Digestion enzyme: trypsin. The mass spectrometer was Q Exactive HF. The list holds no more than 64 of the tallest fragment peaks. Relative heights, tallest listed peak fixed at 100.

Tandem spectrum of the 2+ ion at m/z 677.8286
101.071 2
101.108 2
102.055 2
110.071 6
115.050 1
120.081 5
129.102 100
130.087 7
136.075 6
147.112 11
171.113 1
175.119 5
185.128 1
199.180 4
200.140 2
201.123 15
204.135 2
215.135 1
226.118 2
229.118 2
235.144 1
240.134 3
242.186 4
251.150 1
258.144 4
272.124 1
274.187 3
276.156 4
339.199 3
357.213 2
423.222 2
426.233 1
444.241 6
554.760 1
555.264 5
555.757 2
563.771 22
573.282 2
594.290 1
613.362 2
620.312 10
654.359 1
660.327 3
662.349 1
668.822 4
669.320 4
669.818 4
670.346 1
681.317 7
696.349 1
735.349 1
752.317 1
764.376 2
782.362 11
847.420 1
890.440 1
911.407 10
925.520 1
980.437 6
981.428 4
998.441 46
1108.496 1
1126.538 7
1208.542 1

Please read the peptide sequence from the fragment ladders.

The precursor appears at m/z 677.8286 with charge 2+; its neutral mass is 1353.643 Da.

The y-ion series, read from the C-terminus, with a start of 19.018 (water plus a proton):
y1 147.112: +128.094 = K
y2 276.156: +129.044 = E
y3 423.222: +147.066 = F
y5 594.290: +171.068 = perhaps G + N (order unknown)
y6 681.317: +87.027 = S
y7 782.362: +101.045 = T
y8 911.407: +129.045 = E
y9 998.441: +87.034 = S
y10 1126.538: +128.097 = K
From the final y ion to the whole peptide (MH+): 228.11 = perhaps D + L/I, or E + V, or M + P (order unknown)

From the N-terminus, the b series, with one proton (1.007) as its origin:
b2 229.118: +228.111 = perhaps D + L/I, or E + V, or M + P (order unknown)
b3 357.213: +128.095 = K
b4 444.241: +87.028 = S
b5 573.282: +129.041 = E
b 1208.542: +635.260 = an open gap
From the last b ion up to MH+ less water: 128.10 = K

So far the sequence reads <gap 228.111>KSETS<gap 171.068>FEK, with masses in place of the unread parts.

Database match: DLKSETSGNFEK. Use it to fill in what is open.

Gap 228.111 -> DL (228.111)
Gap 171.068 -> GN (171.064)
Peptide mass: 1353.641 Da (calculated).

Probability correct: 99%
Matched peaks: 147.11 y1 | 276.16 y2 | 423.22 y3 | 594.29 y5 | 681.32 y6 | 782.36 y7 | 911.41 y8 | 998.44 y9 | 1126.54 y10 | 563.77 y10^2 | 620.31 y11^2 | 229.12 b2 | 357.21 b3 | 444.24 b4 | 573.28 b5 | 1208.54 b11 | 129.10 y1-H2O | 130.09 y1-NH3 | 258.14 y2-H2O | 980.44 y9-H2O | 554.76 y10-H2O^2 | 555.26 y10-NH3^2 | 339.20 b3-H2O | 426.23 b4-H2O | 201.12 a2 | 668.82 precursor-H2O^2 | 669.32 precursor-NH3^2 | 242.19 internal LK | 101.11 immonium K | 102.06 immonium E | 120.08 immonium F | 669.82 precursor-NH3^2 M+1